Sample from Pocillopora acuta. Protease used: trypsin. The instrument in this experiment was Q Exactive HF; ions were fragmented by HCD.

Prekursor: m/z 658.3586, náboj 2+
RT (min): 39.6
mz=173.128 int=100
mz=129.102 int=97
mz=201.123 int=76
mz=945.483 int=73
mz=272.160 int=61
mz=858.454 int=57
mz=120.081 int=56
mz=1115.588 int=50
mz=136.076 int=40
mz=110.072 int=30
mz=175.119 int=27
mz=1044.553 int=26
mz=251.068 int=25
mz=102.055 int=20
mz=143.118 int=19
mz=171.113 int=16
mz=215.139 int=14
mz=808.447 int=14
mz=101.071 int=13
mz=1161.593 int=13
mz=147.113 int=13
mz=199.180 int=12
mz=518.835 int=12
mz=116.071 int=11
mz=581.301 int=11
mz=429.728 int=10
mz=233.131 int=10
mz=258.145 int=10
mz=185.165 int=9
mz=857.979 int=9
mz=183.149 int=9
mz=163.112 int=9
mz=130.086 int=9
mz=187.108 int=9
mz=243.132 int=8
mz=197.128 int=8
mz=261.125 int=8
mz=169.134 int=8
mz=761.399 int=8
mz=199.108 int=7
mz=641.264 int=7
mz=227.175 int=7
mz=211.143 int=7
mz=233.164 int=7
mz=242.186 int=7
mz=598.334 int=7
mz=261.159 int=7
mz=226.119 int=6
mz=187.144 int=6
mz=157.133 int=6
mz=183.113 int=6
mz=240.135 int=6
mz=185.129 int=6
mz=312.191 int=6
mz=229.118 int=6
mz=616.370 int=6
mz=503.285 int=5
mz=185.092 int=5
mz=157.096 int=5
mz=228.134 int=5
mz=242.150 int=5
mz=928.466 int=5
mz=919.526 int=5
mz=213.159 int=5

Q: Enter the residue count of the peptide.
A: Number of residues: 11.

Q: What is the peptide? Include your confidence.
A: SIAVSPYFLYR - high, 99%

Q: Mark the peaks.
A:
mz,ion
173.128,a2
201.123,b2
945.483,y7
272.160,b3
858.454,y6
120.081,Imm-F
1115.588,y9
136.076,Imm-Y
175.119,y1
1044.553,y8
143.118,internal AV-28
171.113,internal AV
429.728,y6^2+
258.145,internal AVS
187.108,internal VS
261.125,internal PY
761.399,y5
233.164,internal FL-28
598.334,y4
261.159,internal FL
157.133,internal IA-28
183.113,b2-18
240.135,internal AVS-18
185.129,internal IA
185.092,internal SP
157.096,internal SP-28

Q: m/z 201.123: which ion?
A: The ion b2 gives the peak at m/z 201.123; it corresponds to the first 2 residues (SI), charge 1+.